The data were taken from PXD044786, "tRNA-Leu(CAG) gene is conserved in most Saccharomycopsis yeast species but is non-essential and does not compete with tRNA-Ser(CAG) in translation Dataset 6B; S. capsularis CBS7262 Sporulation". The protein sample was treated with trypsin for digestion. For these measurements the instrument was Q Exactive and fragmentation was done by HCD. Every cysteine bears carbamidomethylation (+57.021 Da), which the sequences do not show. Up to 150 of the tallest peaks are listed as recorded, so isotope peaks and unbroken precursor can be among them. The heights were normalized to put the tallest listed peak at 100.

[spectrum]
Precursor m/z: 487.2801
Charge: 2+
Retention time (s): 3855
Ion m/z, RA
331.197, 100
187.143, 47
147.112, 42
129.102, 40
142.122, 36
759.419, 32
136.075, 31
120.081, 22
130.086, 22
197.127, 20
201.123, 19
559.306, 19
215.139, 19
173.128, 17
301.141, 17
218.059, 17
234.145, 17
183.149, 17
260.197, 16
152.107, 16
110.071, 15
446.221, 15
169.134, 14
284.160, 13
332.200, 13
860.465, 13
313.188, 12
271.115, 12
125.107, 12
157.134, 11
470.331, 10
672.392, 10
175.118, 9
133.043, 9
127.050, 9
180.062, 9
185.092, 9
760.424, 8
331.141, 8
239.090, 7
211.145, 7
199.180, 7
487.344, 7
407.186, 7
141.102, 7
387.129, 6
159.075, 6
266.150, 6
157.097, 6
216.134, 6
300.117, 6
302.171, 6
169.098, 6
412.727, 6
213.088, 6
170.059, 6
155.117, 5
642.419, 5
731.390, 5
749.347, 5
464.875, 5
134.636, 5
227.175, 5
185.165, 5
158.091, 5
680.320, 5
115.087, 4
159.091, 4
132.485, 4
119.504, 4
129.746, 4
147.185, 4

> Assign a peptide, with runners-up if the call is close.
LSTLLDPSK - confident, 99%

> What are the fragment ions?
  331.197 y3
  147.112 y1
  129.102 y1-H2O
  130.086 y1-NH3
  201.123 b2
  559.306 y5
  173.128 a2
  234.145 y2
  446.221 y4
  284.160 b3-H2O
  332.200 y3+i
  860.465 y8
  313.188 y3-H2O
  672.392 y6
  216.134 y2-H2O
  300.117 int DPS
  302.171 b3

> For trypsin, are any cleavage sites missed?
Zero.